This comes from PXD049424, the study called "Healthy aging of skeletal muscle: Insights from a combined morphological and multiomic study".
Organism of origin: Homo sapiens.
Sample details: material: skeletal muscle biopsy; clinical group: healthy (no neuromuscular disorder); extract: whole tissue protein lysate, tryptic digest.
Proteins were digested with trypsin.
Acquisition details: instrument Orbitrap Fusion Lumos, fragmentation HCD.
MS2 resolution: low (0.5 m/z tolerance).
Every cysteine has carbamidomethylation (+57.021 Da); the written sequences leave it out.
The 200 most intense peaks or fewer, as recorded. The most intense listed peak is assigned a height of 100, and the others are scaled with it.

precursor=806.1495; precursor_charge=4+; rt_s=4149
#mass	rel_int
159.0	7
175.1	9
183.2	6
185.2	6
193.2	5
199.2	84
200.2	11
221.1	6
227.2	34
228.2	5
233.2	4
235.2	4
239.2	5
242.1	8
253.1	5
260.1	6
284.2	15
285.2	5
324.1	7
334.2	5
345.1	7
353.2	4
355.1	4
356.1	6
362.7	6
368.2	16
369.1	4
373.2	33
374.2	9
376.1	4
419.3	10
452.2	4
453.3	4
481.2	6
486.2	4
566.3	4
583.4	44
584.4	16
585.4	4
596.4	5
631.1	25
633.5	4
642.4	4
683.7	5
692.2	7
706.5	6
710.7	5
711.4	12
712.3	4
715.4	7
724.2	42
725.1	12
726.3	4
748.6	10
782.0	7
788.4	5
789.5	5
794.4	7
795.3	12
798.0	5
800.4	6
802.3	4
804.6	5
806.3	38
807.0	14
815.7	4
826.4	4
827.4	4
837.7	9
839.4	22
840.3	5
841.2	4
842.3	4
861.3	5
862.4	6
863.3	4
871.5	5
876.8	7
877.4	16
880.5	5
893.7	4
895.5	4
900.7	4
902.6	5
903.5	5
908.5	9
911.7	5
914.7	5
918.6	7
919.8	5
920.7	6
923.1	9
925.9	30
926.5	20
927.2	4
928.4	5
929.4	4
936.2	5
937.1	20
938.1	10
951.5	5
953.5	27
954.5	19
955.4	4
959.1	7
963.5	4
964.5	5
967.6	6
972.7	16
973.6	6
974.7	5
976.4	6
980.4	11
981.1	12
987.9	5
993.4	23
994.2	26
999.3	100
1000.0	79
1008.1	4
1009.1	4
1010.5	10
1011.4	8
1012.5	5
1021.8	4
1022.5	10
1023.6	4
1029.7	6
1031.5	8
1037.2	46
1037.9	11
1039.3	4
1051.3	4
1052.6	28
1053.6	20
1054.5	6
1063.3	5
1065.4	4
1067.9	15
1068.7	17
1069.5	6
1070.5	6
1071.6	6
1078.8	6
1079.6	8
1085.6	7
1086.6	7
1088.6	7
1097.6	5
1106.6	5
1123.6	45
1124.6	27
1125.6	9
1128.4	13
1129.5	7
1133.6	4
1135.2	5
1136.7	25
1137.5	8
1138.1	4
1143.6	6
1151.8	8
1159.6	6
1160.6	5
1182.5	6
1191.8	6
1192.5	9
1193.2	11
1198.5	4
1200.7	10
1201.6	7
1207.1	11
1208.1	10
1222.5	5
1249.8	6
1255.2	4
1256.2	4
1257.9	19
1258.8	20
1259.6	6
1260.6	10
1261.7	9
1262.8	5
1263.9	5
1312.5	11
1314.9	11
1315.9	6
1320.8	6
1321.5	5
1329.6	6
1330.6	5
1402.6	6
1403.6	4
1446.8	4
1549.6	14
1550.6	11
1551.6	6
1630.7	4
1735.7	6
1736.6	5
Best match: ILGYFLDQHDSEELDWHAVNQQPIPTR, almost certain
Mods: none | Mass error: +3.4 ppm | Share of listed intensity explained: 40% | Bond coverage: 21 of 26 | Protein: Myomesin-3 (MYOM3, Q5VTT5) | Position in protein: 731-757 | Protein's organism: Homo sapiens | Precursor neutral mass: 3220.569 Da
What each peak is: 159.0 = immonium W | 175.1 = y1 | 199.2 = a2 | 227.2 = b2 | 284.2 = b3 | 373.2 = y3 | 374.2 = y3 iso1 | 486.2 = y4 | 583.4 = y5 | 584.4 = y5 iso1 | 631.1 = y11++ | 711.4 = y6 | 712.3 = y6 iso1 | 724.2 = b18+++ or y12++ | 839.4 = y7 | 840.3 = y7 iso1 | 925.9 = y23+++ | 953.5 = y8 | 954.5 = y8 iso1 | 980.4 = y24+++ | 999.3 = y25+++ | 1010.5 = y17++ | 1037.2 = y26+++ | 1052.6 = y9 | 1053.6 = y9 iso1 | 1067.9 = y18++ | 1106.6 = y10-NH3 | 1123.6 = y10 | 1124.6 = y10 iso1 | 1136.7 = y19++ | 1200.7 = y20++ | 1257.9 = y21++ | 1260.6 = y11 | 1314.9 = y22++ | 1446.8 = y12